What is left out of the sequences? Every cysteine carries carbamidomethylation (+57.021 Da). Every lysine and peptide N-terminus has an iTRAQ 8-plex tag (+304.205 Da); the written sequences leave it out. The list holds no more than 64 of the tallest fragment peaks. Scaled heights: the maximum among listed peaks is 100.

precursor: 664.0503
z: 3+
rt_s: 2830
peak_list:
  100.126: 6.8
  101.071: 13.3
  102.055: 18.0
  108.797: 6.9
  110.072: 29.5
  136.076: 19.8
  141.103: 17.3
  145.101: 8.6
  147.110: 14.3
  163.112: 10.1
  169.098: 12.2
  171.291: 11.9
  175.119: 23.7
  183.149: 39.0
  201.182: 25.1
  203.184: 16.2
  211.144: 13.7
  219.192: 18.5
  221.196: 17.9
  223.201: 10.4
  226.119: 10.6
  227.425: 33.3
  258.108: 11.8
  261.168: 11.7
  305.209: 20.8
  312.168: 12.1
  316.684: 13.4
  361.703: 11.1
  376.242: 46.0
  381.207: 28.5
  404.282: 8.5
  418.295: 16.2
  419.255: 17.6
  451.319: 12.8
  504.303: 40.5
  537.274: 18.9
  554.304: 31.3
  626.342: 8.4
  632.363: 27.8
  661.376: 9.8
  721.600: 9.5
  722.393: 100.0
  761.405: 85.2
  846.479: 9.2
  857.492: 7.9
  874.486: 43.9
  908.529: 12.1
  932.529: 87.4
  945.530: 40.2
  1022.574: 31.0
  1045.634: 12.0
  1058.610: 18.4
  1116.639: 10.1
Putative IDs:
1) AQQELALPLPAPQGPR (very strong)
Molecular formula: C82[13C]7H148N25[15N]O25 | Intensity explained: 64% | Bond coverage: 10 of 15 | Observed mass: 1989.129 Da | Residues the ladder does not order: P8-L9, P10-A11, P12-P15
Marked peaks:
imm Q	101.071
imm E	102.055
internal PA-CO	141.103
internal PA	169.098
y1	175.119
internal LP-CO	183.149
internal LP	211.144
internal PQ	226.119
internal QE	258.108
whole tag	305.209
y3-NH3	312.168
y7^2+	361.703
b1	376.242
b2	504.303
y5-NH3	537.274
y5	554.304
b3	632.363
y7	722.393
b4	761.405
b5	874.486
y9	932.529
b6	945.530
y10	1045.634
b7	1058.610
y11	1116.639

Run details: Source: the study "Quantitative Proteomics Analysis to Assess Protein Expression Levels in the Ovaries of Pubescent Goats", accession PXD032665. Organism of origin: Capra hircus. The sample: strain: Anhui white goat; material: ovary; itraq mix: prepubertal and pubertal ovaries. Enzyme: trypsin. The experiment used Q Exactive HF as its mass spectrometer.